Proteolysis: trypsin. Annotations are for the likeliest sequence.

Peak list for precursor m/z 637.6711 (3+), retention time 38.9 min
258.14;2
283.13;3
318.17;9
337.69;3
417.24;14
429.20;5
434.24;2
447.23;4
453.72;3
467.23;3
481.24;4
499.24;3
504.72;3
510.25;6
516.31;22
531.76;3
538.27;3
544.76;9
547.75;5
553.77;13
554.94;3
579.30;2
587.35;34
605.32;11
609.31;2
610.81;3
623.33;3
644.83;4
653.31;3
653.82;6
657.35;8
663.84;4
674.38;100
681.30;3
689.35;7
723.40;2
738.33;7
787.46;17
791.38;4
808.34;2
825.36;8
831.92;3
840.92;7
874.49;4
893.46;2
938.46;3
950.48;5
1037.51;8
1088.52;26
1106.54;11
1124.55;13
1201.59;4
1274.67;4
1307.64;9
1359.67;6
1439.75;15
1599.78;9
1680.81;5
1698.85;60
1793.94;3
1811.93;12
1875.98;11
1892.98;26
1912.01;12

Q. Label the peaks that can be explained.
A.
y_3 +NGK 318.17
y_4 +V 417.24
y_5 +V 516.31
y_6 +A 587.35
y_7 +S 674.38
y_7²⁺ 337.69
y_8 +I 787.46
y_9 +S 874.49
y_15 1439.75
y_16 +C(+57.02) 1599.78
y_17 +V 1698.85
y_18 +I 1811.93
b_5 609.31
b_8 +LGN 893.46
b_8²⁺ 447.23
b_9 +G 950.48
b_10 +S 1037.51
b_11 +S 1124.55
y_7-NH3 657.35
y_16-H2O²⁺ 791.38
y_17-H2O²⁺ 840.92
y_18-H2O 1793.94
b_9-NH3²⁺ 467.23
b_10-H2O²⁺ 510.25
b_11-H2O 1106.54
b_11-H2O²⁺ 553.77
b_12-NH3²⁺ 610.81
b_13-NH3 1307.64
b_13-H2O²⁺ 653.82
b_14-H2O²⁺ 689.35

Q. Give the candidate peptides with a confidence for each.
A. VIVC(+57.02)HLGNGSSISAVVNGK
Confidence in the match: secure, 99%

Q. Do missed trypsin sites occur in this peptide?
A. None present.

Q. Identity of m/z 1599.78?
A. m/z 1599.78 = y_16; the last 16 residues (CHLGNGSSISAVVNGK), charge 1+.